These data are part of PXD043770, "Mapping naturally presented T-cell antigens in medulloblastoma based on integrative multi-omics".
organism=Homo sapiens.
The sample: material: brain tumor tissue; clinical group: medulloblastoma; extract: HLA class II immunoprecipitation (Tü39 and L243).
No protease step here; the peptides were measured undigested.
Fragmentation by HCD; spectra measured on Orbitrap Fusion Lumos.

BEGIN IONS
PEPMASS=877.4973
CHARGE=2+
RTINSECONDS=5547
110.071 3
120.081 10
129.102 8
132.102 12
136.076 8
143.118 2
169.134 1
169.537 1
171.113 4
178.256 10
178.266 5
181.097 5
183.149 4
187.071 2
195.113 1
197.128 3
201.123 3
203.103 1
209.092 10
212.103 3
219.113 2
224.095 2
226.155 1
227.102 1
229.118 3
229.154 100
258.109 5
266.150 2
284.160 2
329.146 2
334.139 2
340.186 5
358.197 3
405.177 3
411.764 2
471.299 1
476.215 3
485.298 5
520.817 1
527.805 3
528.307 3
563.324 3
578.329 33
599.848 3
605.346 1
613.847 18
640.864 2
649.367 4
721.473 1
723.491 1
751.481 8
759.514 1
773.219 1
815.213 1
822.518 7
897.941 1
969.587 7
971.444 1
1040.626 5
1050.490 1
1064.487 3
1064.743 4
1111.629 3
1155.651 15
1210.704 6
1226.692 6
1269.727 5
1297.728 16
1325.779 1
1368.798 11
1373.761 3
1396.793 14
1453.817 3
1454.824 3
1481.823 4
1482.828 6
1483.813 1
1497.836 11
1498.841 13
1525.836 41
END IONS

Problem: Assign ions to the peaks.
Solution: 132.102: y1 | 229.154: y2 | 358.197: y3 | 528.307: y5 | 751.481: b7 | 822.518: b8 | 411.764: b8^2+ | 969.587: b9 | 485.298: b9^2+ | 1040.626: b10 | 520.817: b10^2+ | 1155.651: b11 | 578.329: b11^2+ | 1226.692: b12 | 613.847: b12^2+ | 1297.728: b13 | 649.367: b13^2+ | 1396.793: b14 | 1525.836: b15 | 340.186: y3-18 | 181.097: b2-18 | 171.113: a2 | 723.491: a7 | 1269.727: a13 | 1368.798: a14 | 1497.836: a15 | 187.071: int AD | 201.123: int VE-28 | 209.092: int EP-18 | 219.113: int AF | 227.102: int EP | 229.118: int VE | 258.109: int ADA | 329.146: int ADAA | 334.139: int FAD | 405.177: int AFAD | 120.081: imm(F) | 1498.841: a15 isotope

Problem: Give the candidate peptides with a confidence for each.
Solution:
1) TPLARIVAFADAAVEPI	0.99

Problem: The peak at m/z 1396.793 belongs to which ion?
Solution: m/z 1396.793, ion b14, the first 14 residues (TPLARIVAFADAAV), charge 1+.

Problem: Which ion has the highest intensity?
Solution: m/z 229.154 is y2: the last 2 residues (PI), charge 1+.

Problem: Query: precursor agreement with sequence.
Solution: The mass error is +1.5 ppm, as the calculated m/z is 877.4960.